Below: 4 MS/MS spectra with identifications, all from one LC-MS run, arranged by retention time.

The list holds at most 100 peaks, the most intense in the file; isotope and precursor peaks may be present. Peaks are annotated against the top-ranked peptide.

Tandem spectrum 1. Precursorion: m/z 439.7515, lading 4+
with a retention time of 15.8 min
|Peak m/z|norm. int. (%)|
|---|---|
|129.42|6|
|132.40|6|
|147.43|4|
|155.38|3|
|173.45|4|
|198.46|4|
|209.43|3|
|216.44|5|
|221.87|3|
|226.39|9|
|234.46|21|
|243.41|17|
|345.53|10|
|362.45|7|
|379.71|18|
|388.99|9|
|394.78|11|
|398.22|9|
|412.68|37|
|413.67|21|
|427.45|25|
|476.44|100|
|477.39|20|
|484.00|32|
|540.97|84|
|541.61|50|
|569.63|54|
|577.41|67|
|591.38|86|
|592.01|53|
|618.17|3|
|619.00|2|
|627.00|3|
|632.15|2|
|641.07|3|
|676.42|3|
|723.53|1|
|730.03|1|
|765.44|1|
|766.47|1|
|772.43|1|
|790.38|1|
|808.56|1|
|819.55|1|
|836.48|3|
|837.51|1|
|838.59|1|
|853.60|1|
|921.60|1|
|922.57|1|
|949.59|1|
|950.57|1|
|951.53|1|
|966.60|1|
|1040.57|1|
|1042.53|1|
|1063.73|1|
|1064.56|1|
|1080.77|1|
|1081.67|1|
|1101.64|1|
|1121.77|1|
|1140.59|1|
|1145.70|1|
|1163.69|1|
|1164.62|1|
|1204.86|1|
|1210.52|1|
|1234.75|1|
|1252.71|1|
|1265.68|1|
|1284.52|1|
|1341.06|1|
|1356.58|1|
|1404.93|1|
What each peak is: y1 = 147.43 | y2 = 234.46 | y3 = 362.45 | y4 = 476.44 | y6 = 676.42 | b2 = 243.41 | b7 2+ = 427.45 | b8 2+ = 484.00 | b9 2+ = 540.97 | b10 2+ = 591.38 | b10 3+ = 394.78 | b11 2+ = 641.07 | y1-H2O = 129.42 | y2-H2O = 216.44 | y3-NH3 = 345.53 | b10-H2O 3+ = 388.99 | b11-H2O 2+ = 632.15 | y4 M+1 = 477.39
Shortlist:
1. IERRVQALNTVNQSK 99%

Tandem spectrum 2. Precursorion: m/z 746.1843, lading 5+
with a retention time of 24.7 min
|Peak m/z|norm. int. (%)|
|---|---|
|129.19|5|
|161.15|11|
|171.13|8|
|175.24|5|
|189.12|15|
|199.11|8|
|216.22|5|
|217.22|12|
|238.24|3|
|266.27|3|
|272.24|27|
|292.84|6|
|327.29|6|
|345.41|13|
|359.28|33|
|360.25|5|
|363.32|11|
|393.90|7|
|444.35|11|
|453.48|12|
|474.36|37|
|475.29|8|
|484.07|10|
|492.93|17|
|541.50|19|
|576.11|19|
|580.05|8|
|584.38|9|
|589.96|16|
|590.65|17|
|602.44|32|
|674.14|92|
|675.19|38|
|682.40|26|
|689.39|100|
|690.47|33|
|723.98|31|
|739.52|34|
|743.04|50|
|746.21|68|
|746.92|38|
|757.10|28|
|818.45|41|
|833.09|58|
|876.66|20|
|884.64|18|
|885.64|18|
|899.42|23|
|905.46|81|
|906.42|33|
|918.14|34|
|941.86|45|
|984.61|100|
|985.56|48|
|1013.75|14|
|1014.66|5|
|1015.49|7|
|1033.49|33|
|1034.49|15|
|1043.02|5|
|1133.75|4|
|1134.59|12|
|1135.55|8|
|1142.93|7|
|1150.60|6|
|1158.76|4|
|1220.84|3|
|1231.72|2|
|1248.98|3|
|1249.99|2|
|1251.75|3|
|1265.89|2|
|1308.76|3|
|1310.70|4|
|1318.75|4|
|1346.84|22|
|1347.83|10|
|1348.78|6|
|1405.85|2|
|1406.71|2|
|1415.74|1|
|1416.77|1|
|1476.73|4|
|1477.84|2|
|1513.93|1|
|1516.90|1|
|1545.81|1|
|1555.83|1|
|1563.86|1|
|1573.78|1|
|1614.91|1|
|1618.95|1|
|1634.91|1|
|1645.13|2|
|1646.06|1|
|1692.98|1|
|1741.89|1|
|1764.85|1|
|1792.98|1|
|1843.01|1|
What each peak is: y1 = 175.24 | y2 = 272.24 | y3 = 359.28 | y4 = 474.36 | y5 = 602.44 | y6 = 689.39 | y6 2+ = 345.41 | y7 = 818.45 | y8 = 905.46 | y8 2+ = 453.48 | y10 = 1033.49 | y11 = 1134.59 | y12 = 1231.72 | y22 2+ = 1142.93 | b2 = 189.12 | b9 = 984.61 | b9 2+ = 492.93 | b10 2+ = 541.50 | b11 2+ = 589.96 | b13 = 1346.84 | b13 2+ = 674.14 | b24 2+ = 1248.98 | b24 3+ = 833.09 | b28 3+ = 941.86 | b30 3+ = 1013.75 | y5-H2O = 584.38 | y10-H2O = 1015.49 | y22-H2O 2+ = 1133.75 | y29-H2O 2+ = 1476.73 | b2-H2O = 171.13 | b7-H2O = 739.52 | b9-H2O 2+ = 484.07 | a2 = 161.15 | a13 = 1318.75 | b27 3+ or b18-H2O 2+ = 918.14 | precursor-H2O 5+ = 743.04 | y3 M+1 = 360.25 | y4 M+1 = 475.29 | y6 M+1 = 690.47 | y8 M+1 = 906.42 | b9 M+1 = 985.56 | y10 M+1 = 1034.49 | y11 M+1 = 1135.55
Shortlist:
1. TSTLTRPKVPPPAPPSKPKEAEEGPTGASESQDSPR 99%

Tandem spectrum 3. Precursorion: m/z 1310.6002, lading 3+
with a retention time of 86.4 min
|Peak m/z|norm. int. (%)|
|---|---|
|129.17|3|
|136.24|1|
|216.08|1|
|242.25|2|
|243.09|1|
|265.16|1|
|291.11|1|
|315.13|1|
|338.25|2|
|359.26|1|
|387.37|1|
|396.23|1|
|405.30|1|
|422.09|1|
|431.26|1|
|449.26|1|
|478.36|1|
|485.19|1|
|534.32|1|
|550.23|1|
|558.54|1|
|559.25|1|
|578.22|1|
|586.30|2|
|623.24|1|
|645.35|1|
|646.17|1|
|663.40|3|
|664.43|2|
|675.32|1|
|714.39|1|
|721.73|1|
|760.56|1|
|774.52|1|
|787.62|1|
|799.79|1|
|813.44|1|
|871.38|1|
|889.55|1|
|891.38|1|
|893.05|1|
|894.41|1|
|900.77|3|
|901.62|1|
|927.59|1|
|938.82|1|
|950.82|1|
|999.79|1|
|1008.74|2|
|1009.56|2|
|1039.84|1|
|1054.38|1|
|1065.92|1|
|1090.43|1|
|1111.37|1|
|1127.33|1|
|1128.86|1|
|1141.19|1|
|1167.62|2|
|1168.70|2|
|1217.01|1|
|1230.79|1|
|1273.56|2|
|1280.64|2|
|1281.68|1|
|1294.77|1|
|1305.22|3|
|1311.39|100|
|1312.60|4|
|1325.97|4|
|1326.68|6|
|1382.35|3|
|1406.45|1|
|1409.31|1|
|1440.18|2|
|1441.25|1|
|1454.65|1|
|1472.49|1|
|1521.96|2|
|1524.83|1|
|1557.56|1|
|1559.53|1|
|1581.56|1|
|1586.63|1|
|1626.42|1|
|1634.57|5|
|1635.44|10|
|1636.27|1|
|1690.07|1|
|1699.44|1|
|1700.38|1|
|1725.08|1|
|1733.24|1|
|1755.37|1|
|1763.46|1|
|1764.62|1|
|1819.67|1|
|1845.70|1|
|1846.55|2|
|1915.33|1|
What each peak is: y6 = 675.32 | y6 2+ = 338.25 | y10 2+ = 558.54 | y11 2+ = 623.24 | y14 2+ = 787.62 | y18 2+ = 1008.74 | y24 2+ = 1325.97 | y25 2+ = 1382.35 | y29 2+ = 1634.57 | y31 2+ = 1763.46 | b2 = 242.25 | b3 = 405.30 | b4 = 534.32 | b5 = 663.40 | b6 = 760.56 | b7 = 889.55 | b9 = 1167.62 | b10 = 1280.64 | y4-NH3 = 431.26 | b3-H2O = 387.37 | b5-H2O = 645.35 | b7-H2O = 871.38 | imm Y = 136.24 | b5 M+1 = 664.43 | b10 M+1 = 1281.68
Shortlist:
1. LKYEEPEYDIPAFGFDSEPELSEEPVEDRASGER 90%

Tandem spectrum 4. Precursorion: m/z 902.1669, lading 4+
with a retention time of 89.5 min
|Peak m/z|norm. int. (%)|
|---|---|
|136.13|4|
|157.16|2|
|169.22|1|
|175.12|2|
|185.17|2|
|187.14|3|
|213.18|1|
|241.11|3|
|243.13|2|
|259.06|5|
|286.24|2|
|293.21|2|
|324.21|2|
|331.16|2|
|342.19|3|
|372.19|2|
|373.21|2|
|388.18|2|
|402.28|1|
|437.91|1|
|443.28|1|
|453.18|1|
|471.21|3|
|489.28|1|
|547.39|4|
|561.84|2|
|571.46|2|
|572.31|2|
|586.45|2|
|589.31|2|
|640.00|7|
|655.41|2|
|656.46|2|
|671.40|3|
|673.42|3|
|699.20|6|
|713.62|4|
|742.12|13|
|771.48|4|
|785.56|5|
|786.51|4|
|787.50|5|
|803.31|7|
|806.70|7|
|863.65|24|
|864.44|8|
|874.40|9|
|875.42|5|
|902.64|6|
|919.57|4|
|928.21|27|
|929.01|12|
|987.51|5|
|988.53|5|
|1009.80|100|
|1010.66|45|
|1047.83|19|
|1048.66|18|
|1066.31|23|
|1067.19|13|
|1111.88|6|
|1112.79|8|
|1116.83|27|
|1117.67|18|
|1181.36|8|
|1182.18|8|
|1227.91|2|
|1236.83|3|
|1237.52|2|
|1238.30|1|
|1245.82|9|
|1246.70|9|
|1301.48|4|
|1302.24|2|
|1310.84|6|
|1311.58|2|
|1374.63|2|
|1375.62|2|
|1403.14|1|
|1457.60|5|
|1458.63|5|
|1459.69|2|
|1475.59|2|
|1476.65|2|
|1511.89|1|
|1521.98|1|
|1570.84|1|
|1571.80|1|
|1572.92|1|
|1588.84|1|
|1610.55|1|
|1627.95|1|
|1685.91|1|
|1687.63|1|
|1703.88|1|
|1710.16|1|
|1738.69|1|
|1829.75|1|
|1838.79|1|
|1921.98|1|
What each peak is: y5 = 547.39 | y10 2+ = 561.84 | y11 2+ = 640.00 | y12 2+ = 713.62 | y13 2+ = 742.12 | y14 2+ = 806.70 | y15 2+ = 863.65 | y16 2+ = 928.21 | y17 2+ = 1009.80 | y18 2+ = 1066.31 | y20 2+ = 1181.36 | b3 = 286.24 | b6 = 589.31 | b8 = 803.31 | b9 = 874.40 | b10 = 987.51 | b13 = 1374.63 | y21-H2O 2+ = 1236.83 | b8-H2O = 785.56 | y19 2+ or b11 = 1116.83 | y21 2+ or b12 = 1245.82 | imm Y = 136.13 | b9 M+1 = 875.42 | b13 M+1 = 1375.62
Shortlist:
1. VGESSEDVALEEETIYENEGFRPYAEDTLSAR 99%

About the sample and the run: Origin (species): Homo sapiens. Interactome study of the invadopodia scaffold protein TKS5 (SH3PXD2A) in MDA-MB-231 breast cancer cells plated for 90 min on fibrillar type I collagen. Anti-GFP immunoprecipitates from cells stably expressing TKS5-GFP were compared with those from parental cells not expressing TKS5-GFP, in biological triplicate. Recorded for this sample: strain: MDA-MB-231; material: cell lysate; treatment: plated on fibrillar type I collagen; time: 90 min on collagen; extract: anti-GFP immunoprecipitation (GFP-Trap), on-bead digest. The proteins were cleaved with trypsin. Acquired on Orbitrap Fusion with HCD. The fragment scans are low resolution (about ±0.5 m/z).